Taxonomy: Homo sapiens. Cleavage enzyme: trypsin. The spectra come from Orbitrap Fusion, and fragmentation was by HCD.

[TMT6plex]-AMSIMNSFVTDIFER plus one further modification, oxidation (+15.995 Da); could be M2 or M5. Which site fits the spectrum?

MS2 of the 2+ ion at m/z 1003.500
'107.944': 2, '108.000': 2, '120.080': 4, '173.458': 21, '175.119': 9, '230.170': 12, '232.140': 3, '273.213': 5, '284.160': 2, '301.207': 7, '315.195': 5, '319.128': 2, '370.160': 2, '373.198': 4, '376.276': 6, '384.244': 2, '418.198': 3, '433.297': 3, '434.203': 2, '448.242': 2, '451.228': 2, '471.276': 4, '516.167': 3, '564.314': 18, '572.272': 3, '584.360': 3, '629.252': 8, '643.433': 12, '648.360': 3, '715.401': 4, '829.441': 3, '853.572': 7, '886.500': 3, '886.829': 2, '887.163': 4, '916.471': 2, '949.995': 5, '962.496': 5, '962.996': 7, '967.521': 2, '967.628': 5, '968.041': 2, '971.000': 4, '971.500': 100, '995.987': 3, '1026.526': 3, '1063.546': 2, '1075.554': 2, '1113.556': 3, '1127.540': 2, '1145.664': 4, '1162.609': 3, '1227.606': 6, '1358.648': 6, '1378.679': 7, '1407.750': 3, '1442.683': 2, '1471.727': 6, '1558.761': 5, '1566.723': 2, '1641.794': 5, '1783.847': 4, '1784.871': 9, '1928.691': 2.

Take y11 at 1358.648, y12 at 1471.727 and y13 at 1558.761: this evidence fits M2 and not M5. Site = M2; peptide = [TMT6plex]-AM[Oxidation]SIMNSFVTDIFER.

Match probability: 99%
Explained peaks: 120.080 = immonium F, 175.119 = y1, 230.170 = whole tag, 273.213 = a1, 301.207 = b1, 384.244 = b2-CH4SO, 434.203 = y3-NH3, 448.242 = b2, 451.228 = y3, 471.276 = b3-CH4SO, 564.314 = y4, 584.360 = b4-CH4SO, 648.360 = b4, 715.401 = b5-CH4SO, 829.441 = b6-CH4SO, 916.471 = b7-CH4SO, 971.500 = precursor-CH4SO 2+, 1026.526 = y8, 1063.546 = b8-CH4SO, 1113.556 = y9, 1127.540 = b8, 1162.609 = b9-CH4SO, 1227.606 = y10, 1358.648 = y11, 1378.679 = b11-CH4SO, 1442.683 = b11, 1471.727 = y12, 1558.761 = y13, 1641.794 = y14-CH4SO